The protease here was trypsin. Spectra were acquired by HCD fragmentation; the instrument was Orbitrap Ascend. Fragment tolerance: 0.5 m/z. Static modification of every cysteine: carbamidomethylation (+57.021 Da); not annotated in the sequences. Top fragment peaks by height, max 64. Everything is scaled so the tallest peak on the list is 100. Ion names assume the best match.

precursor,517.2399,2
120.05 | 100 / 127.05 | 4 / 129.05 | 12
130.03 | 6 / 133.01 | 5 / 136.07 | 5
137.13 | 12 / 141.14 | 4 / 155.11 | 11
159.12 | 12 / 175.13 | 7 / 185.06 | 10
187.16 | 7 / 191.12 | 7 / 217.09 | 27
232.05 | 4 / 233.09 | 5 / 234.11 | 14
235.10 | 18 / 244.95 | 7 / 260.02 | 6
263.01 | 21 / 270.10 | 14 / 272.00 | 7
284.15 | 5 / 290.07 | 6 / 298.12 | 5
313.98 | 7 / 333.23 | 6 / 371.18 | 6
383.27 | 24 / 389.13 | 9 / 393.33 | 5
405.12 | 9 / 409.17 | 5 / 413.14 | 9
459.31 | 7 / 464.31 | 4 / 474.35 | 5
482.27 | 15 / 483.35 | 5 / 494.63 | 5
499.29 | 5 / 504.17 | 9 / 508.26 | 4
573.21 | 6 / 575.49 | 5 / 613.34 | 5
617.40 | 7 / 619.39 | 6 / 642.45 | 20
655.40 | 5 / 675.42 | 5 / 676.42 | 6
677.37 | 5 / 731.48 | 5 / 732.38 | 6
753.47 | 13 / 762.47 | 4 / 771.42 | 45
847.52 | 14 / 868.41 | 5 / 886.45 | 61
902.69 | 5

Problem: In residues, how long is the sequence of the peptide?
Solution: 8 amino acid residues.

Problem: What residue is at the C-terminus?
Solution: Lysine (K).

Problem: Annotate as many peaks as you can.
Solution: [(155.11, "y1"), (270.10, "y2"), (383.27, "y3"), (482.27, "y4"), (642.45, "y5"), (771.42, "y6"), (886.45, "y7"), (263.01, "b2"), (137.13, "y1-H2O"), (464.31, "y4-H2O"), (753.47, "y6-H2O"), (868.41, "y7-H2O"), (235.10, "a2"), (508.26, "parent-H2O++"), (483.35, "y4 13C")]

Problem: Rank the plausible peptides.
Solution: FDECVLDK[Label:13C(6)15N(2)] (99%)

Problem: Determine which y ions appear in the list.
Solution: y1, y2, y3, y4, y5, y6 and y7.